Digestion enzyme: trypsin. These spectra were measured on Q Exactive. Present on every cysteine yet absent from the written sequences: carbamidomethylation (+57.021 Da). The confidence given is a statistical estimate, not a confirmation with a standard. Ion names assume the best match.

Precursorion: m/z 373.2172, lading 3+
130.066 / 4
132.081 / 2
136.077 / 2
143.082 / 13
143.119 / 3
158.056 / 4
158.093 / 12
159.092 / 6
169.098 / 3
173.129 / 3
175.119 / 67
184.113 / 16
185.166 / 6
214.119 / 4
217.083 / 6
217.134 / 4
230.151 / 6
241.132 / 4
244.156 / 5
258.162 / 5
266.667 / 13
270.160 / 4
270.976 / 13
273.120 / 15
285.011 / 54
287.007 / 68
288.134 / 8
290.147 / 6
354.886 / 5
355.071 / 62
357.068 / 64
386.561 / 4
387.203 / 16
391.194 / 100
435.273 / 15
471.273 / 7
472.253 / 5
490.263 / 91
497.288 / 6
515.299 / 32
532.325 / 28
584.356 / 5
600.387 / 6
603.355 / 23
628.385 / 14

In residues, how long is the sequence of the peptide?
Its length is 9 residues.

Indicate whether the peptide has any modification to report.
No.

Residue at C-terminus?
Arginine (R).

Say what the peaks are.
y1+ at 175.119, y2+ at 290.147, y3+ at 391.194, y4+ at 490.263, b2+ at 230.151, b4+ at 515.299, b5+ at 628.385, y1-NH3+ at 158.093, y2-NH3+ at 273.120, y4-H2O+ at 472.253, b4-H2O+ at 497.288, a5+ at 600.387, TD internal at 217.083, TW internal at 288.134, TWV internal at 387.203, immonium W at 159.092

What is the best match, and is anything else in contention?
  KTWVLVTDR 99%

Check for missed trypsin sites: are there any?
Yes, 1: after K1.

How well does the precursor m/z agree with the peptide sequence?
Error in ppm: +0.6 (calculated m/z 373.2170).

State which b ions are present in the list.
b2, b4 and b5.